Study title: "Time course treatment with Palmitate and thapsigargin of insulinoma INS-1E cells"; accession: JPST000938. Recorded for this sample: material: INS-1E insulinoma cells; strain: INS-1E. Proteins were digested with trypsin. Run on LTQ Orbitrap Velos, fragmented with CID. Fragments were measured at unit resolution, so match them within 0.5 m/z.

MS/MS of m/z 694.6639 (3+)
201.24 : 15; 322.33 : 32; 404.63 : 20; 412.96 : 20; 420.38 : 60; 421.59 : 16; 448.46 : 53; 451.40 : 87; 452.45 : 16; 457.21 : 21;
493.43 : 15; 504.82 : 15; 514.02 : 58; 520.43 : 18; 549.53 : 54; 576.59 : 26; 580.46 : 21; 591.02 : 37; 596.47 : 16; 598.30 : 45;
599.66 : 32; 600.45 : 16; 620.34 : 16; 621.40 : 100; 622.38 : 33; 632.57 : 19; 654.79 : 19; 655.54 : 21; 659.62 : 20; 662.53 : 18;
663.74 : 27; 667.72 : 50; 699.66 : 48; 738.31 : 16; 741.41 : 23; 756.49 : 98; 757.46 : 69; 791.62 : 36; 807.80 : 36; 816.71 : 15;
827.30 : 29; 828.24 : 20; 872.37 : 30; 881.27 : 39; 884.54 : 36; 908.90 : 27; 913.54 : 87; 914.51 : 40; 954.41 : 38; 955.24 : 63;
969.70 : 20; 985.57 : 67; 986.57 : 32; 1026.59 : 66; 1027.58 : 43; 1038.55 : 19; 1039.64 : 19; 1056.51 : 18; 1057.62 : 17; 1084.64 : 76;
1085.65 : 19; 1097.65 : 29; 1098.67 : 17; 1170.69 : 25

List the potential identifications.
[iTRAQ8plex]-DSSM[Oxidation]TAIATQASM[Oxidation]EFR, probability 0.99

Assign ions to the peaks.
{"322.33": "y2", "420.38": "b1", "451.40": "y3", "452.45": "y3 iso1", "493.43": "y8++", "549.53": "b8++", "580.46": "y4-H2O", "591.02": "b9-H2O++", "598.30": "y4", "662.53": "y12-H2O++", "699.66": "b11++", "741.41": "b4", "756.49": "y6", "816.71": "b13++", "881.27": "b14++", "884.54": "y7", "913.54": "b6", "914.51": "b6 iso1", "954.41": "b15++", "985.57": "y8", "986.57": "y8 iso1", "1026.59": "b7", "1027.58": "b7 iso1", "1038.55": "y9-H2O", "1056.51": "y9", "1097.65": "b8", "1098.67": "b8 iso1"}

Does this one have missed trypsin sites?
Missed sites: 0.

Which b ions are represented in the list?
b1, b4, b6, b7, b8, b11, b13, b14 and b15.